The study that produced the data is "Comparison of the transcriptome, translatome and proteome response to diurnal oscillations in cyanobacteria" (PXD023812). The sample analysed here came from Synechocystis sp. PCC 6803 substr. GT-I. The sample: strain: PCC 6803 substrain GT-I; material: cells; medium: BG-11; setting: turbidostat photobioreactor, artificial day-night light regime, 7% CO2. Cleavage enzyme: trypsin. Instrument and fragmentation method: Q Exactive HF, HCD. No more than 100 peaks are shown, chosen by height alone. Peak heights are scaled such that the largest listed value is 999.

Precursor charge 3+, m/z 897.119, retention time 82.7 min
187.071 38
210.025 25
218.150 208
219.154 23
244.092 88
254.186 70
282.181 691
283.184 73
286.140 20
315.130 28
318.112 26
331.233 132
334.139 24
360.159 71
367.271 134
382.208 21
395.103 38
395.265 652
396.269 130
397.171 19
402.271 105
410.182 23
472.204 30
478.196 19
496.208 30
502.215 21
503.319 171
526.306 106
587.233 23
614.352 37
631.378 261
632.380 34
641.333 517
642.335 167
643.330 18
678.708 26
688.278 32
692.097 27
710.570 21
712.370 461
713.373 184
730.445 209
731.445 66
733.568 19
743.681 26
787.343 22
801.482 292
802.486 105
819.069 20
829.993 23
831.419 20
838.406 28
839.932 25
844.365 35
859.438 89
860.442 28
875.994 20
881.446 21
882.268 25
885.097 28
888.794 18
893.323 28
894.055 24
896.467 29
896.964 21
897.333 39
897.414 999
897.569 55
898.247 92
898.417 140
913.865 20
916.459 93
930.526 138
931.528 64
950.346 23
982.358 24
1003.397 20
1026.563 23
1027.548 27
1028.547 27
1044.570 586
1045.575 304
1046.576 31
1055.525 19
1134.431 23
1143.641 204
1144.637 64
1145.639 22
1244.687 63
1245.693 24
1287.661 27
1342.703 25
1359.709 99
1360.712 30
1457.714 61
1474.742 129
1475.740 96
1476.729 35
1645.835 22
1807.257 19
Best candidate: (+26)-VGVIMDAFGEGLDDTVNEAVQTAIAK
Estimated probability: 0.90
Backbone bonds with an ion: 20 of 25; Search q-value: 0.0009; Protein: Glutamyl-tRNA(Gln) amidotransferase subunit A (gatA, P73558); Observed mass: 2688.335 Da
Matched peaks: 218.15 [y2]; 331.23 [y3]; 402.27 [y4]; 503.32 [y5]; 631.38 [y6]; 730.45 [y7]; 801.48 [y8]; 930.53 [y9]; 1044.57 [y10]; 1143.64 [y11]; 1244.69 [y12]; 1359.71 [y13]; 1474.74 [y14]; 282.18 [b3]; 395.27 [b4]; 526.31 [b5]; 641.33 [b6]; 712.37 [b7]; 859.44 [b8]; 916.46 [b9]; 614.35 [y6-NH3]; 1026.56 [y10-H2O]; 1027.55 [y10-NH3]; 1457.71 [y14-NH3]; 254.19 [a3]; 367.27 [a4]; 187.07 [DA internal]; 244.09 [NE internal]; 286.14 [GLD internal]; 315.13 [NEA internal]; 318.11 [MDA internal]; 334.14 [DAF internal]; 360.16 [IMD internal]; 219.15 [y2 13C]; 283.18 [b3 13C]; 396.27 [b4 13C]; 632.38 [y6 13C]; 642.34 [b6 13C]; 713.37 [b7 13C]; 731.45 [y7 13C]; 802.49 [y8 13C]; 860.44 [b8 13C]; 931.53 [y9 13C]; 1028.55 [y10-NH3 13C]; 1045.58 [y10 13C]; 1046.58 [y10 13C2]; 1144.64 [y11 13C]; 1145.64 [y11 13C2]; 1245.69 [y12 13C]; 1360.71 [y13 13C]; 1475.74 [y14 13C]